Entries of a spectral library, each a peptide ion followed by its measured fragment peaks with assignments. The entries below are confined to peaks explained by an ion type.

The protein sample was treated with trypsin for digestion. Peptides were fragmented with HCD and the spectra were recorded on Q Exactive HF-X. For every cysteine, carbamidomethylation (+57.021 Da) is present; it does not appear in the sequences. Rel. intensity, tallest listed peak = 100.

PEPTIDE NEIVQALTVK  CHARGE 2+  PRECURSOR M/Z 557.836
102.057 16 immonium E
147.115 12 y1
185.167 7 int. IV-CO
213.163 5 int. IV
215.143 8 int. LT
216.101 57 a2
226.085 29 b2-H2O
228.138 6 int. VQ
243.137 5 int. EI
244.096 100 b2
246.185 9 y2
299.176 5 int. VQA
340.156 9 b3-NH3
347.234 24 y3
357.182 41 b3
460.318 8 y4
531.359 24 y5
642.394 13 y6-NH3
659.418 39 y6
758.487 89 y7
871.571 47 y8
Match confidence: secure, 99%

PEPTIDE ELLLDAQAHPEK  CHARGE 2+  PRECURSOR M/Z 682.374
129.104 48 y1-H2O
147.115 44 y1
215.142 76 a2
225.127 17 b2-H2O
243.137 100 b2
338.211 28 b3-H2O
356.222 37 b3
373.213 54 y3
561.312 19 y10^2
673.370 17 precursor-H2O^2
673.870 17 precursor-H2O^2 M+1
780.409 31 y7
895.439 82 y8
1008.524 63 y9
1121.610 34 y10
Match confidence: secure, 99%

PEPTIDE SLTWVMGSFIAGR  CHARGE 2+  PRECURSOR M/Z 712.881
120.083 13 immonium F
159.094 29 immonium W
173.131 29 a2
175.121 13 y1
201.126 31 b2
302.175 19 b3
416.270 12 y4
470.245 23 b4-H2O
650.375 10 y6
707.392 57 y7
838.435 100 y8
937.505 59 y9
1123.587 21 y10
Match confidence: secure, 99%

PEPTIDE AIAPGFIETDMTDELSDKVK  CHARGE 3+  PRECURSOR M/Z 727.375
104.055 9 immonium M
120.083 15 immonium F
129.104 16 y1-H2O
141.104 8 int. AP-CO
147.115 10 y1
155.084 15 int. PG
157.136 90 a2
169.100 6 int. AP
185.131 100 b2
246.185 6 y2
256.169 23 b3
302.154 25 int. PGF
373.191 6 int. APGF
374.281 9 y3
415.239 10 int. PGFI
544.284 11 int. PGFIE
576.344 18 y5
642.321 52 y17^3
666.000 10 y18^3
689.431 12 y6
755.862 11 y13^2
812.404 15 y14^2
818.476 11 y7
885.940 9 y15^2
914.450 21 y16^2
933.501 13 y8
953.971 6 y17-H2O^2
962.978 54 y17^2
998.496 24 y18^2
1034.551 13 y9
1165.594 8 y10
1280.624 8 y11
1381.671 11 y12
1510.717 11 y13
Match confidence: secure, 99%